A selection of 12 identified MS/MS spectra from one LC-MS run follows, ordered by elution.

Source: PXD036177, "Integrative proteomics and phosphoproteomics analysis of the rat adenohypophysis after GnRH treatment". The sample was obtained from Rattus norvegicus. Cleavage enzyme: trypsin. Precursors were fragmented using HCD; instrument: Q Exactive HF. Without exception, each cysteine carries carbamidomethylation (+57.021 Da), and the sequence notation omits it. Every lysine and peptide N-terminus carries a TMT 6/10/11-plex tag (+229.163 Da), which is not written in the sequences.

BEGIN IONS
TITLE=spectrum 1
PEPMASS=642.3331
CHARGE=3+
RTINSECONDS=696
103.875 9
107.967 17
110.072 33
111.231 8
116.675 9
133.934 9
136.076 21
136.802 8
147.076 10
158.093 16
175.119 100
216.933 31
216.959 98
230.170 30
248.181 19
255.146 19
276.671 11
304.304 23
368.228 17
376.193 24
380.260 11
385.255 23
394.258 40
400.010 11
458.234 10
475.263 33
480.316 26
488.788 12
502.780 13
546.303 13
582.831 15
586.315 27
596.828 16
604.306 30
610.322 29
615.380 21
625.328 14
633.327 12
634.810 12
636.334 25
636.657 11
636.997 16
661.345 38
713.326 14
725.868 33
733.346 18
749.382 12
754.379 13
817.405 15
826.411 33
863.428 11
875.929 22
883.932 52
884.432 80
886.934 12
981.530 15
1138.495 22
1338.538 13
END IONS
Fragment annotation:
175.119	y1 +R
475.263	y5
604.306	y6 +E
733.346	y7 +E
1138.495	y11
1338.538	y13 +AE
394.258	b3²⁺ +KAE
502.780	b5²⁺ +GC
546.303	b6²⁺ +S
596.828	b7²⁺ +T
661.345	b8²⁺ +E
725.868	b9²⁺ +E
754.379	b10²⁺ +G
826.411	b12²⁺ +SG
875.929	b13²⁺ +V
158.093	y1-NH3
458.234	y5-NH3
385.255	b3-H2O²⁺
817.405	b12-H2O²⁺
636.334	parent-H2O³⁺
636.657	parent-NH3³⁺
230.170	cleaved tag
636.997	parent-NH3³⁺ isotope
Peptide: KAEGCSTEEGSGVR
Certainty: confident
Elemental formula: C72[13C]8H135N21[15N]2O29S

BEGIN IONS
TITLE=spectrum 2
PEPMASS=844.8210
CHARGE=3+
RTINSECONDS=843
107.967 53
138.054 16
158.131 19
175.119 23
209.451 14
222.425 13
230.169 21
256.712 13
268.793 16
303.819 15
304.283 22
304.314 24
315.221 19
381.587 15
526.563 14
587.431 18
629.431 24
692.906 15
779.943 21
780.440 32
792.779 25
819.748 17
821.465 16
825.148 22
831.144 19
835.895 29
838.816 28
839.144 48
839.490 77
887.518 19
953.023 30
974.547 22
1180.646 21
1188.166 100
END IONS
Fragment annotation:
175.119	y1 +R
629.431	y3 +KP
315.221	y3²⁺
887.518	y5 +EE
779.943	y9²⁺
587.431	b1 +K
974.547	b4 +EEE
838.816	parent-H2O³⁺
839.144	parent-NH3³⁺
230.169	cleaved tag
780.440	y9²⁺ isotope
Peptide: KEEEGQKEEEKPR
Certainty: fairly confident
Elemental formula: C98[13C]16H190N24[15N]4O35

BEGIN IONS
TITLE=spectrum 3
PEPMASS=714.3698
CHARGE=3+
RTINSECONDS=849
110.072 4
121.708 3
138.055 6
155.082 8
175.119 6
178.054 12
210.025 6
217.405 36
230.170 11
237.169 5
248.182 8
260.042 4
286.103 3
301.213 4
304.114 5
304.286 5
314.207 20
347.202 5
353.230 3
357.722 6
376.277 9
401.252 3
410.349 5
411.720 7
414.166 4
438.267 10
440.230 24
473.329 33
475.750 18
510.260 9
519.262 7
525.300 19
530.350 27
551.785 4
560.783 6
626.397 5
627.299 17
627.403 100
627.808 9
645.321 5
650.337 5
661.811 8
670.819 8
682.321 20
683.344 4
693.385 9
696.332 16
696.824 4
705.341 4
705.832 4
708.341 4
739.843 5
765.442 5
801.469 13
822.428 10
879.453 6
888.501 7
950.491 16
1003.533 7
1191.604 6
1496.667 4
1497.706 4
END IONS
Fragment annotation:
376.277	y1 +K
473.329	y2 +P
237.169	y2²⁺
530.350	y3 +G
627.403	y4 +P
314.207	y4²⁺
357.722	y5²⁺ +S
801.469	y6 +S
888.501	y7 +S
1003.533	y8 +D
1191.604	y10 +ST
438.267	b2 +AH
525.300	b3 +S
693.385	b5 +PA
347.202	b5²⁺
822.428	b6 +E
411.720	b6²⁺
879.453	b7 +G
440.230	b7²⁺
950.491	b8 +A
475.750	b8²⁺
519.262	b9²⁺ +S
627.299	b11²⁺ +TD
670.819	b12²⁺ +S
510.260	b9-H2O²⁺
560.783	b10-H2O²⁺
661.811	b12-H2O²⁺
155.082	int. PG
286.103	int. STD-H2O
304.114	int. STD
110.072	immonium H
230.170	cleaved tag
Peptide: AHSPAEGASTDSSSPGPK
Certainty: confident
Elemental formula: C84[13C]8H147N23[15N]2O33

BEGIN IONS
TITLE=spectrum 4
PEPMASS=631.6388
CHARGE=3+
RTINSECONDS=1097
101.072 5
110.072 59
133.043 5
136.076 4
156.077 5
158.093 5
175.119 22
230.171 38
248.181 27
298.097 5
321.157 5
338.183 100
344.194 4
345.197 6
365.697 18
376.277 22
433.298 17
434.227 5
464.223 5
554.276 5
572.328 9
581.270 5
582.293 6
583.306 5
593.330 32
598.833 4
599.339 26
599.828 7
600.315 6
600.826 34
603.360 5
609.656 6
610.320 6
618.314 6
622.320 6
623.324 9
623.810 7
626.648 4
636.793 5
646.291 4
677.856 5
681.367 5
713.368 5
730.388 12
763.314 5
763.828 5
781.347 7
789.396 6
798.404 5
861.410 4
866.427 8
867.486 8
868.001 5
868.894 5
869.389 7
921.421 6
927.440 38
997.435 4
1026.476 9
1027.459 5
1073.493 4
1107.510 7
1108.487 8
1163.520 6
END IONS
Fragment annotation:
376.277	y1 +K
433.298	y2 +G
593.330	y3 +C
730.388	y4 +H
365.697	y4²⁺
434.227	y5²⁺ +H
618.314	b3 +QEM
866.427	b5 +FT
1163.520	b7 +CH
713.368	y4-NH3
101.072	immonium Q
110.072	immonium H
133.043	immonium C(cam)
230.171	cleaved tag
Peptide: QEMFTCHHCGK
Certainty: confident
Elemental formula: C74[13C]8H127N21[15N]2O22S3

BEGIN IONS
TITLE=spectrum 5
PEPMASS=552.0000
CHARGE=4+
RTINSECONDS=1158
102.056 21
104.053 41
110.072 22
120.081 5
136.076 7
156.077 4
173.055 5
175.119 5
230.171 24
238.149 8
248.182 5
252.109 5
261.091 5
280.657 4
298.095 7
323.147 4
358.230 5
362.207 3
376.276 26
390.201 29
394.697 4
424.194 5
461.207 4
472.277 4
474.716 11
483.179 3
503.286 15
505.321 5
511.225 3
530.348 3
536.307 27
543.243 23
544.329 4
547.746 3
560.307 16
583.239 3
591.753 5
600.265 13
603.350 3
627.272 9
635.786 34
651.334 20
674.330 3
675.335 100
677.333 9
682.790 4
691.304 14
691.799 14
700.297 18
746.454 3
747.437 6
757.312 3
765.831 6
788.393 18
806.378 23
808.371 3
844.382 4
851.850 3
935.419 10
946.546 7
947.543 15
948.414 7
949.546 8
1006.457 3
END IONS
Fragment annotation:
376.276	y1 +K
536.307	y2 +C
651.334	y3 +D
788.393	y4 +H
394.697	y4²⁺
474.716	y5²⁺ +C
543.243	y6²⁺ +H
600.265	y7²⁺ +N
635.786	y8²⁺ +A
424.194	y8³⁺
765.831	y10²⁺ +ME
851.850	y12²⁺ +GD
390.201	b1 +C
503.286	b2 +L
560.307	b3 +G
675.335	b4 +D
806.378	b5 +M
935.419	b6 +E
1006.457	b7 +A
591.753	y7-NH3²⁺
627.272	y8-NH3²⁺
691.304	y9-H2O²⁺
691.799	y9-NH3²⁺
757.312	y10-NH3²⁺
362.207	a1
547.746	parent-NH3⁴⁺
173.055	int. GD
252.109	int. NH
261.091	int. ME
298.095	int. HC
323.147	int. ANH
483.179	int. ANHC
102.056	immonium E
104.053	immonium M
110.072	immonium H
230.171	cleaved tag
Peptide: CLGDMEANHCHDCK
Certainty: confident
Elemental formula: C82[13C]8H143N25[15N]2O29S4

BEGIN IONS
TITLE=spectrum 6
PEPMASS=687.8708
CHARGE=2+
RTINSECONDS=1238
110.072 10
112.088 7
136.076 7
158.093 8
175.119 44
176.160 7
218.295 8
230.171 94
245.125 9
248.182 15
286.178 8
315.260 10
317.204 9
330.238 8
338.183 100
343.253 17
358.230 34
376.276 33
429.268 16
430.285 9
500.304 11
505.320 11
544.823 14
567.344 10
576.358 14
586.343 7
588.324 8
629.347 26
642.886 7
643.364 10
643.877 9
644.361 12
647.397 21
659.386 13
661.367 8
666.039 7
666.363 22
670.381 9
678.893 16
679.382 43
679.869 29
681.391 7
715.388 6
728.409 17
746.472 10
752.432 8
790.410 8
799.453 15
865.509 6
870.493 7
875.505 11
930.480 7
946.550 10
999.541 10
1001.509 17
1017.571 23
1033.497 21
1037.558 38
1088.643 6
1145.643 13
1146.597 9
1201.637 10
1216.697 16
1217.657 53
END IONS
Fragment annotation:
175.119	y1 +R
338.183	y2 +Y
317.204	b1 +S
430.285	b2 +I
567.344	b3 +H
681.391	b4 +N
752.432	b5 +A
865.509	b6 +I
1037.558	b8 +GD
158.093	y1-NH3
110.072	immonium H
112.088	immonium R-NH3
136.076	immonium Y
230.171	cleaved tag
Peptide: SIHNAIGDYR
Certainty: confident
Elemental formula: C57[13C]4H96N17[15N]O18

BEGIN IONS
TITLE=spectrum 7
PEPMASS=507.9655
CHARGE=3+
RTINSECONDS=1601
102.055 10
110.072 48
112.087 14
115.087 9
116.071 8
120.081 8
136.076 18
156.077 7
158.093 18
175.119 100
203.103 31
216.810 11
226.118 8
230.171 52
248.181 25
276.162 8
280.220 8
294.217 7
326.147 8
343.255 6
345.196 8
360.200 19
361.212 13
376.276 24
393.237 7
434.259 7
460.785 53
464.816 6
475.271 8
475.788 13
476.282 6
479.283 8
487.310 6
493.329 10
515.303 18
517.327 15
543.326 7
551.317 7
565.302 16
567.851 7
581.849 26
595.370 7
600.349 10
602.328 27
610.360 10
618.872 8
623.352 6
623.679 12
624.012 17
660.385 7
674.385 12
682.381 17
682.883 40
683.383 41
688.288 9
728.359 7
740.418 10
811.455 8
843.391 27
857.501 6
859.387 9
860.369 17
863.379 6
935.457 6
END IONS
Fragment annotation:
175.119	y1 +R
360.200	y3 +GQ
602.328	y5 +LE
935.457	y8 +FAD
294.217	b1²⁺ +K
460.785	b4²⁺ +FAD
517.327	b5²⁺ +L
581.849	b6²⁺ +E
610.360	b7²⁺ +G
674.385	b8²⁺ +Q
158.093	y1-NH3
102.055	immonium E
112.087	immonium R-NH3
120.081	immonium F
230.171	cleaved tag
Peptide: KFADLEGQR
Certainty: confident
Elemental formula: C62[13C]8H114N16[15N]2O19

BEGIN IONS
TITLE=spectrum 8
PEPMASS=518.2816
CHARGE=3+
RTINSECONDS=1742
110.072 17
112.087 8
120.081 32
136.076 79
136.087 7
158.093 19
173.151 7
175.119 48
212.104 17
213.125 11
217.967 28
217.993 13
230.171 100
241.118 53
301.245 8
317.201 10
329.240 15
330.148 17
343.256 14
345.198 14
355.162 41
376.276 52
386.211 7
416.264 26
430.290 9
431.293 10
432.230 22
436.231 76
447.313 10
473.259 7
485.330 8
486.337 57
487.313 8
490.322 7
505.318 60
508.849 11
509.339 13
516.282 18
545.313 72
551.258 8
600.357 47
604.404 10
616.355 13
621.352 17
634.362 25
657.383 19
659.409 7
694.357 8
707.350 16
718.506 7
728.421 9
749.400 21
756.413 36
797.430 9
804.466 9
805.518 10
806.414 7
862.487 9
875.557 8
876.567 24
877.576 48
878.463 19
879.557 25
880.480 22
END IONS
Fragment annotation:
376.276	y1 +K
505.318	y2 +E
634.362	y3 +E
797.430	y4 +Y
345.198	b1 +D
432.230	b2 +S
545.313	b3 +L
756.413	b5 +PN
487.313	y2-H2O
616.355	y3-H2O
317.201	a1
136.076	immonium Y
230.171	cleaved tag
Peptide: DSLPNYEEK
Certainty: confident
Elemental formula: C63[13C]8H111N13[15N]2O23

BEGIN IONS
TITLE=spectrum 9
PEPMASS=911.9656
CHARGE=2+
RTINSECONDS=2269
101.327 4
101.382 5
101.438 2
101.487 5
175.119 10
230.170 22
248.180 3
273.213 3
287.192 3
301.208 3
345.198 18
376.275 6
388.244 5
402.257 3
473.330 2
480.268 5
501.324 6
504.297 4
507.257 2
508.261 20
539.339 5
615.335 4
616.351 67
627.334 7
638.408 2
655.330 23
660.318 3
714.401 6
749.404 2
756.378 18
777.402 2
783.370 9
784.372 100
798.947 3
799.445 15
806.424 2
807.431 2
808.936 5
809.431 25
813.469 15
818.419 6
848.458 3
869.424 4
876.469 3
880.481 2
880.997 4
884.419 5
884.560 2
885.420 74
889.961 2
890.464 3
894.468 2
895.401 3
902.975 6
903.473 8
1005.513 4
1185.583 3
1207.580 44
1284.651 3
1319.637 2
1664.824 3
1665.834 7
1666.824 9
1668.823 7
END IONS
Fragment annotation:
175.119	y1 +R
504.297	y4 +VMV
818.419	y7 +GQE
1207.580	y10 +PYE
287.192	b1 +G
388.244	b2 +T
501.324	b3 +L
616.351	b4 +D
876.469	b6 +PY
1005.513	b7 +E
1319.637	b10 +GQE
615.335	y5-H2O
473.330	a3
230.170	cleaved tag
Peptide: GTLDPYEGQEVMVR
Certainty: confident
Elemental formula: C76[13C]4H128N19[15N]O26S

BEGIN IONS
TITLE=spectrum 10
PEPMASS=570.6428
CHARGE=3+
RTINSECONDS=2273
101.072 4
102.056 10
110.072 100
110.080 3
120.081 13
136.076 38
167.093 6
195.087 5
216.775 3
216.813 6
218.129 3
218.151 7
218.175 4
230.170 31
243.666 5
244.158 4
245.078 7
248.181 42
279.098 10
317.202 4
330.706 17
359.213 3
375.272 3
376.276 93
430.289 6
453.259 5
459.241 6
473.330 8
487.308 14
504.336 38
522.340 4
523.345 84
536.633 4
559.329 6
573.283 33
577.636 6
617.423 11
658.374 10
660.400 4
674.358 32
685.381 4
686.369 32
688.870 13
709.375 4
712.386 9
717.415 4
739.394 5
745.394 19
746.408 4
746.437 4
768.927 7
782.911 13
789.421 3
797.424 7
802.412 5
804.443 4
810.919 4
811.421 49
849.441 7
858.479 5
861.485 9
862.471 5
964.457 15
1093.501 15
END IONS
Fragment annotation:
376.276	y1 +K
504.336	y2 +Q
617.423	y3 +L
861.485	y5 +DE
459.241	b2 +ND
573.283	b3 +N
686.369	b4 +I
964.457	b6 +YD
1093.501	b7 +E
487.308	y2-NH3
244.158	y2-NH3²⁺
658.374	a4
101.072	immonium Q
102.056	immonium E
136.076	immonium Y
230.170	cleaved tag
Peptide: NDNIYDELQK
Certainty: confident
Elemental formula: C69[13C]8H122N16[15N]2O25

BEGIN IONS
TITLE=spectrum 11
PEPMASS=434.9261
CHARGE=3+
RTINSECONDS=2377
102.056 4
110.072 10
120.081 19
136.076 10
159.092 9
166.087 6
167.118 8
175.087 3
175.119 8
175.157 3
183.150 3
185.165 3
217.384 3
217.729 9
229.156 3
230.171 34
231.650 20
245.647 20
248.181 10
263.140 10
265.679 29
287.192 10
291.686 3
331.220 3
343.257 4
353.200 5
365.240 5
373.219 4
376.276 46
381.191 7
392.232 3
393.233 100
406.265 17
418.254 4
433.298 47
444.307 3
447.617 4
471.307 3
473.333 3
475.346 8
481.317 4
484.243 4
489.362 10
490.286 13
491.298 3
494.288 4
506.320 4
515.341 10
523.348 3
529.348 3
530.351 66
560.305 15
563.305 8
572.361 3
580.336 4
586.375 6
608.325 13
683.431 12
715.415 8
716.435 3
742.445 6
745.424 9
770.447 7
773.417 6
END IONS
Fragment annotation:
376.276	y1 +K
433.298	y2 +G
530.351	y3 +P
265.679	y3²⁺
716.435	y4 +W
393.233	b1 +Y
490.286	b2 +P
773.417	b4 +PW
365.240	a1
745.424	a4
381.191	int. PPW
136.076	immonium Y
159.092	immonium W
230.171	cleaved tag
Peptide: YPPWPGK
Certainty: confident
Elemental formula: C59[13C]8H97N11[15N]2O13

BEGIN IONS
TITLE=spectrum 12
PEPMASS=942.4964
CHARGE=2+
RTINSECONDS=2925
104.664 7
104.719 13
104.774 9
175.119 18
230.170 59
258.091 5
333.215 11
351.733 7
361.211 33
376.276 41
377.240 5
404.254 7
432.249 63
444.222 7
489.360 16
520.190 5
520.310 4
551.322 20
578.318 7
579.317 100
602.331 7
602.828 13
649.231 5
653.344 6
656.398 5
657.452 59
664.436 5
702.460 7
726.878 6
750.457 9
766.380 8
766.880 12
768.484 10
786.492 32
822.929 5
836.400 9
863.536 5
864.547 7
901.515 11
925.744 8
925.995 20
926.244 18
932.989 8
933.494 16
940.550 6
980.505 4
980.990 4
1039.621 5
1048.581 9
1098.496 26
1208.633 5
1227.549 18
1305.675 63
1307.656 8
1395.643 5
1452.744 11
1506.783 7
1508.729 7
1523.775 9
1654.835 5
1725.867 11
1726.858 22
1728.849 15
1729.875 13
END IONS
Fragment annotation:
376.276	y1 +K
489.360	y2 +L
657.452	y4 +PA
786.492	y5 +E
901.515	y6 +D
1048.581	y7 +F
1208.633	y8 +C
1305.675	y9 +P
653.344	y9²⁺
1452.744	y10 +F
726.878	y10²⁺
1523.775	y11 +A
361.211	b1 +M
432.249	b2 +A
579.317	b3 +F
836.400	b5 +PC
1098.496	b7 +FD
1227.549	b8 +E
1395.643	b10 +PA
1508.729	b11 +L
768.484	y5-H2O
333.215	a1
404.254	a2
551.322	a3
933.494	parent-H2O²⁺
258.091	int. PC
520.190	int. PCFD
649.231	int. PCFDE
230.170	cleaved tag
Peptide: MAFPCFDEPALK
Certainty: confident
Elemental formula: C81[13C]8H136N16[15N]2O22S2